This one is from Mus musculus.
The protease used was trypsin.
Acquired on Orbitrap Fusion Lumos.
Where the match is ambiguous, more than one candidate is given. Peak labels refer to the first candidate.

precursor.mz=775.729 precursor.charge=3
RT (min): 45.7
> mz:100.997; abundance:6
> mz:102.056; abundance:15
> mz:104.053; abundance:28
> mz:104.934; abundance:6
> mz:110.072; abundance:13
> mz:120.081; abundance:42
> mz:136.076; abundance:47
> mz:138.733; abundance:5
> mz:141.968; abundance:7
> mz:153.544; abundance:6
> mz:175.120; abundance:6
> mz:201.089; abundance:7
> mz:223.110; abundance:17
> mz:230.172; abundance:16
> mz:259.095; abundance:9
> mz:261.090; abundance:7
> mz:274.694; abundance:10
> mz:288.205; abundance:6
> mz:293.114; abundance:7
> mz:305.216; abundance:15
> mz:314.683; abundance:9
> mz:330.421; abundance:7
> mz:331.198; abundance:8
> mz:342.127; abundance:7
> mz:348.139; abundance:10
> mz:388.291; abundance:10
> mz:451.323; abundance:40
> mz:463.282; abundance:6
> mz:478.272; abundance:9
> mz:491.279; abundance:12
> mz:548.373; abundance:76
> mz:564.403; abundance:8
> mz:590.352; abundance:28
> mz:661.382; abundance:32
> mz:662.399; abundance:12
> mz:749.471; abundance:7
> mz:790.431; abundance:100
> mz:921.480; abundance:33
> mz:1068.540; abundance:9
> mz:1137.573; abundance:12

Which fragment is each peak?
451.323  y1
548.373  y2
274.694  y2^2+
491.279  b2
590.352  b3
661.382  b4
790.431  b5
921.480  b6
1068.540  b7
1137.573  b8-H2O
463.282  a2
201.089  internal AE
259.095  internal EE
261.090  internal EM
293.114  internal YE
102.056  imm(E)
104.053  imm(M)
120.081  imm(F)
136.076  imm(Y)
305.216  whole tag

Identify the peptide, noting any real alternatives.
- (tmtpro)-GEVAEMFSYEESNPK(tmtpro): 0.99

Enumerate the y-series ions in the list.
y1 and y2.